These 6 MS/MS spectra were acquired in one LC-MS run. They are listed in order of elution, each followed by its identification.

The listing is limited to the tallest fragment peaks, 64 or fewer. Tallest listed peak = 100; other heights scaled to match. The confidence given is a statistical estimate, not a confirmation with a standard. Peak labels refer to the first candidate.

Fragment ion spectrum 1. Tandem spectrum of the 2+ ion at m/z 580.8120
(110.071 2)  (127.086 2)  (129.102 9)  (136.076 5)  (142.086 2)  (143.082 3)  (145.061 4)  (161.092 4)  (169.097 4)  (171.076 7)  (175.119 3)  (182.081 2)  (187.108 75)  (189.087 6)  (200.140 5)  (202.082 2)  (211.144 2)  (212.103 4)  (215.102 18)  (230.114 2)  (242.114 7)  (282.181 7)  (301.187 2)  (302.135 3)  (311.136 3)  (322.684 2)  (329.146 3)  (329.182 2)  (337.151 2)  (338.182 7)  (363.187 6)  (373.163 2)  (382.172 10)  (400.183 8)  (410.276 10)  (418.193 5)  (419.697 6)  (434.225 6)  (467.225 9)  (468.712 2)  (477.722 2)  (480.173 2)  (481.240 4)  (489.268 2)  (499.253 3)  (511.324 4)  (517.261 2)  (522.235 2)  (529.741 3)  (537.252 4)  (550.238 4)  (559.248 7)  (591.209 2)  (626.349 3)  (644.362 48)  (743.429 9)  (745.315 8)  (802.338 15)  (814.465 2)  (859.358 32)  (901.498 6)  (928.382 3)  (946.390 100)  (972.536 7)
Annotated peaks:
ion	m/z
a2+	161.092
b2-H2O+	171.076
b2+	189.087
internal-ASA-H2O	212.103
internal-ASA	230.114
b3-H2O+	242.114
internal-PLA	282.181
internal-AKT	301.187
y6++	322.684
b4-H2O+	329.146
internal-ASAV	329.182
y3+	363.187
b5-H2O+	400.183
internal-PLAK	410.276
b5+	418.193
y4+	434.225
a6+	489.268
b6-H2O+	499.253
internal-PLAKT	511.324
b6+	517.261
y6-H2O+	626.349
y6+	644.362
y7+	743.429
y8+	814.465
y9+	901.498
y10+	972.536
Assignment: STASAVPLAKTD
P(correct): 99%
From protein: Hydroxymethylglutaryl-CoA synthase, mitochondrial (HMGCS2, P54868)

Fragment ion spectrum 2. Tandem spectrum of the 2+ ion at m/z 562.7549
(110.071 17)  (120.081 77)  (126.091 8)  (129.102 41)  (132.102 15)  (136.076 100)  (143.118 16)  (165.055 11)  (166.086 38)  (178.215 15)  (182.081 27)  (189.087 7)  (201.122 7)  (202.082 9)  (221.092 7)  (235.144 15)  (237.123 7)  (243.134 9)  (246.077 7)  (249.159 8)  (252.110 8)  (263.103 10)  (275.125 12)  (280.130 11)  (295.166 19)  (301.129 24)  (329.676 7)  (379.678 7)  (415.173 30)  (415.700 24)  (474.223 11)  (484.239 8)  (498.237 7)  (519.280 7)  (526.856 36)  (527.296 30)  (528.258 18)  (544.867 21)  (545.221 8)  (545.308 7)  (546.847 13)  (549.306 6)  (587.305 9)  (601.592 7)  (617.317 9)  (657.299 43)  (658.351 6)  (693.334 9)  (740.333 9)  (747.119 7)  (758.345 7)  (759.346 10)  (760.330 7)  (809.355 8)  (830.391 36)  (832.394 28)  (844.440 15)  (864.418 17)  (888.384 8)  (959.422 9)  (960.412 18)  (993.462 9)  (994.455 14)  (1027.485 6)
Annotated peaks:
ion	m/z
immonium H	110.071
immonium F	120.081
immonium Y	136.076
y1+	166.086
y2-NH3+	263.103
y2+	280.130
b2+	301.129
b6++	379.678
b3+	415.173
b4+	528.258
b5+	657.299
b6-H2O+	740.333
b6+	758.345
b8+	959.422
Assignment: YHNIETSNF
P(correct): 99%

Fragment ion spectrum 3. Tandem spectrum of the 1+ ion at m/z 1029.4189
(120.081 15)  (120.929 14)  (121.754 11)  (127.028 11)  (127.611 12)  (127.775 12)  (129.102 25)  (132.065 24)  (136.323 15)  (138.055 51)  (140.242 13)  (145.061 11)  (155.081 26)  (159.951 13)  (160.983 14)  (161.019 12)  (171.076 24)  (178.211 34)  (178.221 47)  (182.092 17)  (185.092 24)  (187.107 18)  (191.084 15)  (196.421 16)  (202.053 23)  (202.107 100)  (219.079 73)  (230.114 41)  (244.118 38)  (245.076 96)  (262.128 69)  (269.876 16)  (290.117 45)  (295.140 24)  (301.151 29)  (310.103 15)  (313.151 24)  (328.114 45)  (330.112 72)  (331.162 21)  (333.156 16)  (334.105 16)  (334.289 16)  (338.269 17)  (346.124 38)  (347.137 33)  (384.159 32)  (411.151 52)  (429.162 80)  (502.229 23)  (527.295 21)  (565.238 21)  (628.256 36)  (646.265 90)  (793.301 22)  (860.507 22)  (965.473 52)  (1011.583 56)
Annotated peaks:
ion	m/z
immonium F	120.081
b2+	245.076
internal-AM(ox)A	290.117
internal-TQA	301.151
internal-TTQ-H2O	313.151
internal-TTQ	331.162
b3+	346.124
internal-QAM(ox)	347.137
y3+	384.159
b4-H2O+	429.162
b6-H2O+	628.256
b6+	646.265
b7+	793.301
Assignment: DETTQAM(ox)AF
P(correct): 99%
From protein: Splicing factor U2AF 65 kDa subunit (U2AF2, P26368)

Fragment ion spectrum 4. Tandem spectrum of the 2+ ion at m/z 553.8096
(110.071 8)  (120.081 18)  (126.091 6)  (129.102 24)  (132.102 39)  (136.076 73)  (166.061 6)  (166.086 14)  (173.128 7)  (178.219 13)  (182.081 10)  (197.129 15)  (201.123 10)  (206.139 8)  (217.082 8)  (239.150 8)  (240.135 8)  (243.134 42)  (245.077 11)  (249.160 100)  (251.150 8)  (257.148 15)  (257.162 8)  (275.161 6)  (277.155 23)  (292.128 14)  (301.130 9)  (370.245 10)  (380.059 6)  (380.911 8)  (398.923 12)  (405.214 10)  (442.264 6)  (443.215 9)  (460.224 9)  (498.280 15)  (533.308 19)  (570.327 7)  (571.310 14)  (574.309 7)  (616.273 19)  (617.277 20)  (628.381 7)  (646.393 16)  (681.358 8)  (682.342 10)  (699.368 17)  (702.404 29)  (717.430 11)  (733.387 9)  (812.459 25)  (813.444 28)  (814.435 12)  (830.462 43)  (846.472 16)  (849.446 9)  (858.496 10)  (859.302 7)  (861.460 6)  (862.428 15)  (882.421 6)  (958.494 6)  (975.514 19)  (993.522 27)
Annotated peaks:
ion	m/z
y1+	132.102
immonium Y	136.076
y2-H2O+	243.134
a2+	249.160
internal-QK	257.162
b2+	277.155
internal-YQ	292.128
internal-QKI	370.245
b3+	405.214
internal-KIAE	442.264
y4-H2O+	443.215
b4+	533.308
y5+	574.309
b5-H2O+	628.381
b5+	646.393
y6+	702.404
b6+	717.430
y7-H2O+	812.459
y7+	830.462
b7+	846.472
b8-NH3+	958.494
b8+	975.514
y8+	993.522
Assignment: LYQKIAEEI
P(correct): 99%
From protein: Engulfment and cell motility protein 2 (ELMO2, Q96JJ3)

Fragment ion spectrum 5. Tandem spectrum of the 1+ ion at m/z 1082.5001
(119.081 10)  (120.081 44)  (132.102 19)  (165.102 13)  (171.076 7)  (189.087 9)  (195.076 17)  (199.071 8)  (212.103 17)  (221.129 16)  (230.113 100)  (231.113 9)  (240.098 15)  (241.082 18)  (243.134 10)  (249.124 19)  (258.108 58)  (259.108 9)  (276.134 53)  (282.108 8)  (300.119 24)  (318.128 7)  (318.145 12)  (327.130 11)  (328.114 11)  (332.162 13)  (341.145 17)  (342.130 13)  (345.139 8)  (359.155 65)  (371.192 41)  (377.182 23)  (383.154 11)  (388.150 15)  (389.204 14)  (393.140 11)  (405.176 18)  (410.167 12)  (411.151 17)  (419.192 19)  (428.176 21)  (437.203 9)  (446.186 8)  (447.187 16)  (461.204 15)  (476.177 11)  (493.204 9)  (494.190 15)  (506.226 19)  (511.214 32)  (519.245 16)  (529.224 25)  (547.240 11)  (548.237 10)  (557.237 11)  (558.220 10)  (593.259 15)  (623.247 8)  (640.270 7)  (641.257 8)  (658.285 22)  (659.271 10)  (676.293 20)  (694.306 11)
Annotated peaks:
ion	m/z
immonium F	120.081
y1+	132.102
b2+	230.113
y2-H2O+	243.134
internal-EST-H2O	300.119
internal-EST	318.128
internal-QES-H2O	327.130
internal-QES	345.139
b3+	359.155
y3-H2O+	371.192
internal-TFQ	377.182
y3+	389.204
internal-FQE	405.176
b4-H2O+	428.176
b4+	446.186
internal-TFQE	506.226
y4-NH3+	519.245
b5-H2O+	529.224
b5+	547.240
b6-H2O+	676.293
b6+	694.306
Assignment: TQESTFQEL
P(correct): 99%
From protein: Ribosome biogenesis protein NOP53 (NOP53, Q9NZM5)

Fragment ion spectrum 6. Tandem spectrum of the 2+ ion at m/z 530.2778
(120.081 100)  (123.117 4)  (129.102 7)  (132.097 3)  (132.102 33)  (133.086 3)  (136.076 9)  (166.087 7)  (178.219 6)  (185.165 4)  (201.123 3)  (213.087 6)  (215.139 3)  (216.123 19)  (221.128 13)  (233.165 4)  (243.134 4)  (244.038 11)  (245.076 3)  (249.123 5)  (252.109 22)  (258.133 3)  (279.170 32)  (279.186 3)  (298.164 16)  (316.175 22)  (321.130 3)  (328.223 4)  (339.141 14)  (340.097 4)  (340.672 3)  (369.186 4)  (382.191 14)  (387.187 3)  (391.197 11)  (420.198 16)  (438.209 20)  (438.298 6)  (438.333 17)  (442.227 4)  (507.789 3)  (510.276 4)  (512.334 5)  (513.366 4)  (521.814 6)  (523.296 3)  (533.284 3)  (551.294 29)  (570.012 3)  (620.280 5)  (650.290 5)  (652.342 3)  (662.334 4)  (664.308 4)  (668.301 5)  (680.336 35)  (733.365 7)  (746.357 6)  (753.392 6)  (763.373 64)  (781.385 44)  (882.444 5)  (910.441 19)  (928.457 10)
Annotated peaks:
ion	m/z
immonium F	120.081
y1+	132.102
internal-IE-CO	215.139
internal-TF-CO	221.128
internal-IE	243.134
internal-TF	249.123
b2+	252.109
y2+	279.170
b3-H2O+	321.130
b3+	339.141
b6++	340.672
b7-H2O++	382.191
b7++	391.197
b4-H2O+	420.198
b4+	438.209
a5+	523.296
b5-H2O+	533.284
b5+	551.294
a6+	652.342
b6+	680.336
a7+	753.392
b7-H2O+	763.373
b7+	781.385
b8-H2O+	910.441
b8+	928.457
Assignment: NHSVIETFI
P(correct): 98%
From protein: Hepatocyte nuclear factor 1-alpha (HNF1A, P20823)

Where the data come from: In terms of species, the sample is from Homo sapiens. Experimental condition: extract: HLA-I bound peptides (immunoprecipitation). No enzymatic digestion preceded the measurement of these peptides. Spectra were acquired by HCD fragmentation; the instrument was Orbitrap Fusion Lumos.